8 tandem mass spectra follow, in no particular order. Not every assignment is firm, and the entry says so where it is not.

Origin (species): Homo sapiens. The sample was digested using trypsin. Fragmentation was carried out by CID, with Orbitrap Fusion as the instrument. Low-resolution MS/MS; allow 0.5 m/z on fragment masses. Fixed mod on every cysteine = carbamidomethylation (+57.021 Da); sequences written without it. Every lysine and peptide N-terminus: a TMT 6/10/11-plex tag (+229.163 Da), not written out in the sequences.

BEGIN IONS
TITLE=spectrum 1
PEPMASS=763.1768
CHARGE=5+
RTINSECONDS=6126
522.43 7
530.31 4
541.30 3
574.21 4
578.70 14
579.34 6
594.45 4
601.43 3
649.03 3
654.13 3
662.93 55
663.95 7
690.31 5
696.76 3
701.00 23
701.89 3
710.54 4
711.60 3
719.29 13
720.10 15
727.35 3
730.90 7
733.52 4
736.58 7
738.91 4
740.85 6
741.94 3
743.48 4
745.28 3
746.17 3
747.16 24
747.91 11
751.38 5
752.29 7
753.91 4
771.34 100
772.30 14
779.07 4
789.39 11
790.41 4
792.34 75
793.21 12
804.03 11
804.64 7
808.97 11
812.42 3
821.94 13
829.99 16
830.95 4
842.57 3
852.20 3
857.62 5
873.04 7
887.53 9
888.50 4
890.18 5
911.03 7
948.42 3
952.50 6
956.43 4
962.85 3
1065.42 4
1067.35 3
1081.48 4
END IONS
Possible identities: no confident match

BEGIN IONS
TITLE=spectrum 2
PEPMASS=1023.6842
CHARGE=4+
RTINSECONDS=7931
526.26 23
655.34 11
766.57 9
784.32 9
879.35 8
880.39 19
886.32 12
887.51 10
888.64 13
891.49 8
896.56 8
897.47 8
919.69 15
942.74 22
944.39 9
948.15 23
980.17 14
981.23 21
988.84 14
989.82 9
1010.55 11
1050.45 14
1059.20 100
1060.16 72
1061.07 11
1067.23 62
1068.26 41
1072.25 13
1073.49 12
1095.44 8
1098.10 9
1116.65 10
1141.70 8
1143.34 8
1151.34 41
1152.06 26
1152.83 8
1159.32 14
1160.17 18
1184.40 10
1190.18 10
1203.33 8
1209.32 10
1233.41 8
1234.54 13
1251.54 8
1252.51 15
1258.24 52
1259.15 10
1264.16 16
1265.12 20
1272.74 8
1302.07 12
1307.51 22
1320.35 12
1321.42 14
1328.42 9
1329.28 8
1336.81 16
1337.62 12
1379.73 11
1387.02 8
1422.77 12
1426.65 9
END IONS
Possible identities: not identified

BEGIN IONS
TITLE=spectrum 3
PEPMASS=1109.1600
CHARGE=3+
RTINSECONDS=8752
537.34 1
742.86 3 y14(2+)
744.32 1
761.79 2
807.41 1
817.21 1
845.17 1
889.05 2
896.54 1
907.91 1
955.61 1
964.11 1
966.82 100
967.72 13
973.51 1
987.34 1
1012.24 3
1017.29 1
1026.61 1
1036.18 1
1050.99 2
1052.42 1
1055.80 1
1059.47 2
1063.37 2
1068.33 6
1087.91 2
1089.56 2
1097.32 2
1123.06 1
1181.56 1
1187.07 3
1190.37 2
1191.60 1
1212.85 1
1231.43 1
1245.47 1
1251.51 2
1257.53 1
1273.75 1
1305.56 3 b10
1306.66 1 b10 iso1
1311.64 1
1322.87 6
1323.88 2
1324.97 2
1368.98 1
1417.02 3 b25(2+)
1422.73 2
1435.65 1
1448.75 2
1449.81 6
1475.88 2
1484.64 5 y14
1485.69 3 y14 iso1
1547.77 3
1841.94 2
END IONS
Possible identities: {"NGEEGMDIDDPFSGFPMGMGGFTNVNFGR as its M+1 isotope": "moderate", "N(deam)GEEGMDIDDPFSGFPMGMGGFTNVNFGR": "very weak", "NGEEGMDIDDPFSGFPMGMGGFTN(deam)VNFGR": "very weak"}
The 1 Da shift has two readings: isotope or deamidation.

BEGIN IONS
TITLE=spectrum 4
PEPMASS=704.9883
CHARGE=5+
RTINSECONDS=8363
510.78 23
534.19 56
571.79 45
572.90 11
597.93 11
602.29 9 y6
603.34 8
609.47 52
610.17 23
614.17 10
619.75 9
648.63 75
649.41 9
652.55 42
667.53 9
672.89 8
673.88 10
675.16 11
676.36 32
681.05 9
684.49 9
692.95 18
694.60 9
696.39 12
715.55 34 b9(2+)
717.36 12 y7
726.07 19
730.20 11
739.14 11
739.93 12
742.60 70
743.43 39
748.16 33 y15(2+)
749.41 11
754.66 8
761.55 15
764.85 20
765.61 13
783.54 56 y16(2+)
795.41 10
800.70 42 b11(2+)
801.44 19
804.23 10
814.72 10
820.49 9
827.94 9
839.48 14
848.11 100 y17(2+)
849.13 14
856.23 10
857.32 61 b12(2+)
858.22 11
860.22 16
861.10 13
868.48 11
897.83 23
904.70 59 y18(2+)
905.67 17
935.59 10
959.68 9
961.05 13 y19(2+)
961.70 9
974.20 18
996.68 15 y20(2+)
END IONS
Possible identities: {"KDLLPSDMAVALLEAQAGTGHIIDPATSAR as its M+1 isotope": "moderate", "KDLLPSDMAVALLEAQ(deam)AGTGHIIDPATSAR": "very weak"}
The 1 Da shift has two readings: isotope or deamidation.

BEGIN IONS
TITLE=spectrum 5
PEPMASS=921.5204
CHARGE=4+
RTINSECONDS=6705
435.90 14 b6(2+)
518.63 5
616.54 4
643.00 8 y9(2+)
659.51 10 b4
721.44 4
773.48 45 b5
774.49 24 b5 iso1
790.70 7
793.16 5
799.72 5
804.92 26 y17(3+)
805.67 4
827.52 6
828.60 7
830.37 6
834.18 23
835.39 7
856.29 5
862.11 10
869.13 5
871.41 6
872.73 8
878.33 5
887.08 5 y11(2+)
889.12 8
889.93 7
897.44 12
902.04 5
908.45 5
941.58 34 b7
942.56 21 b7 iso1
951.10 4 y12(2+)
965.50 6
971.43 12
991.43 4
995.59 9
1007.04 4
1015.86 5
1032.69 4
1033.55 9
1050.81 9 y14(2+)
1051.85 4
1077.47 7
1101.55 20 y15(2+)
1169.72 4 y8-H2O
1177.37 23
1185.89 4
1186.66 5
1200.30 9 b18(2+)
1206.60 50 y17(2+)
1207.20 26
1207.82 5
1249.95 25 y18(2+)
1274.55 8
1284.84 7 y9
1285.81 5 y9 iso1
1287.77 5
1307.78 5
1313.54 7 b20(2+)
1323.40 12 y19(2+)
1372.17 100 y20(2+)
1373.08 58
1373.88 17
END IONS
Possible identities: {"TQSLNPAPFSPLTAQQMKPEKPSTLQR": "strong"}
Error: +1.1 ppm
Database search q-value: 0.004

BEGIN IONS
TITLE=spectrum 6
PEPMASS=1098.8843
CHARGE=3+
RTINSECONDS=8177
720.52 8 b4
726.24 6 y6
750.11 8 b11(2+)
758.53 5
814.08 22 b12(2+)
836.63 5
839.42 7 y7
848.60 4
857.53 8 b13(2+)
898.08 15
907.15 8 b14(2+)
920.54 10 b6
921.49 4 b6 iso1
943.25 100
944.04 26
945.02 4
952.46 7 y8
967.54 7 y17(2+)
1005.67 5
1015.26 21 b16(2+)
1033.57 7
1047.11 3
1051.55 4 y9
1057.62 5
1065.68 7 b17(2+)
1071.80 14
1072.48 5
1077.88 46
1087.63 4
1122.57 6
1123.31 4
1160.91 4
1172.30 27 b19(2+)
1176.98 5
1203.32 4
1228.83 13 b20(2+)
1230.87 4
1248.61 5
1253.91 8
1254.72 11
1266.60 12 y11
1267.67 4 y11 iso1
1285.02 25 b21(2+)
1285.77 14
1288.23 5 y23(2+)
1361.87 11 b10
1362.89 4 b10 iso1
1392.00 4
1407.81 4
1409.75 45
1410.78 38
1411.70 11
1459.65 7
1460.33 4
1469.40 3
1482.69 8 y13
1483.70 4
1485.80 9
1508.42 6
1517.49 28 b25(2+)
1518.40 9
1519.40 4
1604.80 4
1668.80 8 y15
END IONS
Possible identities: {"VLYDAEISQIHQSVTDTNVILSM(ox)DN(deam)SR": "strong"}
Error: +0.7 ppm
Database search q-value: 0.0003

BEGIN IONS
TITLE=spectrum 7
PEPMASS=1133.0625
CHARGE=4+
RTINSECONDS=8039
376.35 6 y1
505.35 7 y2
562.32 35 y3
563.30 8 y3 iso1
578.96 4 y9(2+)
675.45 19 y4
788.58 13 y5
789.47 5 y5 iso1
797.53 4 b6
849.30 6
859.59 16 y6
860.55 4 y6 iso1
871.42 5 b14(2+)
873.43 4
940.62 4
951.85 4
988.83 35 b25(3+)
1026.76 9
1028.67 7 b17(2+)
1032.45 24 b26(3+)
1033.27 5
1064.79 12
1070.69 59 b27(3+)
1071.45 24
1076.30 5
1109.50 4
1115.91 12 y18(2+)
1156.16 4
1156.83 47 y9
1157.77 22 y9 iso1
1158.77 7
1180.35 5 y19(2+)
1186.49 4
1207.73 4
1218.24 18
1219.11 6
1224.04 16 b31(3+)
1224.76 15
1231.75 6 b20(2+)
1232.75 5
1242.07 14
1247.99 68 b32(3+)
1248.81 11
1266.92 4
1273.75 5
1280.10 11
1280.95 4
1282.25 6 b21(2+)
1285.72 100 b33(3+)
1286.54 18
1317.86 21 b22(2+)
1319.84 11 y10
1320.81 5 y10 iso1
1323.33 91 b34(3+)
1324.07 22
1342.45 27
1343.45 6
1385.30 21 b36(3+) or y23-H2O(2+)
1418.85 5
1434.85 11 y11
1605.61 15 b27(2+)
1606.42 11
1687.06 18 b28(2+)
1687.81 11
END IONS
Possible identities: {"LGGLVQPHDGQCHLNEANEYTASNQMDYPSLALLGEK as its M+1 isotope": "moderate", "LGGLVQPHDGQCHLNEANEYTASN(deam)QMDYPSLALLGEK": "very weak"}

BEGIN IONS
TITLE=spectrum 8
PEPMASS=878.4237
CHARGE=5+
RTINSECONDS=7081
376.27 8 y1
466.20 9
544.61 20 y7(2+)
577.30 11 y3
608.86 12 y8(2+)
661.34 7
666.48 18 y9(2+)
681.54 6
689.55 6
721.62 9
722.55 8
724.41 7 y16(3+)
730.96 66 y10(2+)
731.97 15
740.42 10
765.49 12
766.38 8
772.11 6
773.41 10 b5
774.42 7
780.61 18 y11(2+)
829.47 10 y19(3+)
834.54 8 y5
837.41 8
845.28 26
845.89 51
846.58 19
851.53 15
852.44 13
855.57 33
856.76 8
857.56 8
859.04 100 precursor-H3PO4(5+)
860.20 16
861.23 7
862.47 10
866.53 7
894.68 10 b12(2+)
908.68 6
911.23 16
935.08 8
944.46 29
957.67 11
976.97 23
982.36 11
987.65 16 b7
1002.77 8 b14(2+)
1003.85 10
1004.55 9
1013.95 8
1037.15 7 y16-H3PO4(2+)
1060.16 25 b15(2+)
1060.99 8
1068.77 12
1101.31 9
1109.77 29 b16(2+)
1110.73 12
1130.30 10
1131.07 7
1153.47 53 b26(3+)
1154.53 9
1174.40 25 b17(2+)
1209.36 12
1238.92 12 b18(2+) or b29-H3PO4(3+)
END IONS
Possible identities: {"TSELIVDGQEEKDTDVEEGS(ph)EVEDERPAWNSK": "strong"}
Error: -0.4 ppm
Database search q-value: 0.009